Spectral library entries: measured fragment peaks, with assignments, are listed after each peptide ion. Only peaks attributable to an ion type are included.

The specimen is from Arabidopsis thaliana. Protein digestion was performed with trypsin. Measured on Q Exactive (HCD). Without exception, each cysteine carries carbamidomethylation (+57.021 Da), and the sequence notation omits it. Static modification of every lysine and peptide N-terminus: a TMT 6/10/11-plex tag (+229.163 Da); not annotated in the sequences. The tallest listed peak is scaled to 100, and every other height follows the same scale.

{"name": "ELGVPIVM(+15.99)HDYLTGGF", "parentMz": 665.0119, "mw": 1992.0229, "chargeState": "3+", "msms": [[110.0707, 28, "immonium H"], [120.0802, 100, "immonium F"], [136.0754, 10, "immonium Y"], [166.0854, 66, "y_1"], [223.1067, 22, "y_2"], [230.1692, 29, "intact tag"], [359.2106, 5, "b_1"], [400.1301, 5, "internal M(+15.99)HD"], [416.1568, 4, "internal HDY"], [472.2967, 5, "b_2"], [499.1922, 5, "internal VM(+15.99)HD"], [529.3173, 26, "b_3"], [600.3917, 11, "a_4"], [628.3837, 43, "b_4"], [838.5212, 11, "b_6"], [937.5885, 6, "b_7"]]}
ID confidence: 0.99

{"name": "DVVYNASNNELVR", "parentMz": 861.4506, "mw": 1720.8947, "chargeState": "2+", "msms": [[175.1182, 61, "y_1"], [230.1701, 65, "intact tag"], [345.1938, 100, "b_1"], [387.2684, 26, "y_3"], [416.2684, 26, "a_2"], [444.2632, 88, "b_2"], [543.3333, 70, "b_3"], [706.3936, 34, "b_4"], [820.4358, 21, "b_5"], [831.4293, 21, "y_7"], [852.9412, 47, "prec-17(2+)"], [891.4689, 26, "b_6"], [1016.5078, 22, "y_9"], [1179.5715, 59, "y_10"], [1278.6449, 51, "y_11"], [1377.6880, 34, "y_12"]]}
ID confidence: 0.99

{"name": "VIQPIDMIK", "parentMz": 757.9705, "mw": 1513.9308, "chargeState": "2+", "msms": [[230.1688, 100, "intact tag"], [301.2418, 11, "a_1"], [329.2367, 21, "b_1"], [376.2734, 29, "y_1"], [442.3198, 15, "b_2"], [489.3583, 7, "y_2"], [542.3833, 4, "a_3"], [570.3799, 18, "b_3"], [620.3988, 11, "y_3"], [735.4267, 5, "y_4"], [895.5358, 7, "b_6"], [945.5583, 22, "y_6"], [1056.5897, 6, "y_7-17"], [1073.6163, 4, "y_7"], [1186.6992, 5, "y_8"]]}
ID confidence: 0.99

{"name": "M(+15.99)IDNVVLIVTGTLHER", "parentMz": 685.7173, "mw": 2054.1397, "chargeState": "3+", "msms": [[110.0706, 37, "immonium H"], [175.1186, 39, "y_1"], [230.1696, 85, "intact tag"], [554.3164, 18, "y_4"], [655.3519, 35, "y_5"], [712.3686, 44, "y_6"], [719.3562, 98, "b_4"], [813.4179, 57, "y_7"], [818.4316, 100, "b_5"], [853.4890, 28, "b_6-64"], [912.4825, 70, "y_8"], [913.5003, 32, "y_8 M+1"], [917.4925, 57, "b_6"], [1025.5673, 47, "y_9"], [1030.5868, 27, "b_7"], [1138.6667, 33, "y_10"]]}
ID confidence: 0.99

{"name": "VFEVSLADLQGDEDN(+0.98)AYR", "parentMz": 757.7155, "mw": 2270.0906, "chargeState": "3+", "msms": [[120.0825, 29, "immonium F"], [136.0780, 20, "immonium Y"], [175.1211, 45, "y_1"], [230.1730, 100, "intact tag"], [329.2434, 15, "b_1"], [409.2242, 49, "y_3"], [476.3121, 12, "b_2"], [524.2529, 27, "y_4"], [605.3588, 40, "b_3"], [704.4280, 34, "b_4"], [768.3278, 11, "y_6"], [773.4519, 38, "b_5-18"], [791.4586, 50, "b_5"], [904.5480, 10, "b_6"], [940.3834, 20, "y_8"], [1051.4176, 11, "y_9-17"], [1052.4210, 11, "y_9-17 M+1"], [1090.6127, 26, "b_8"]]}
ID confidence: 0.99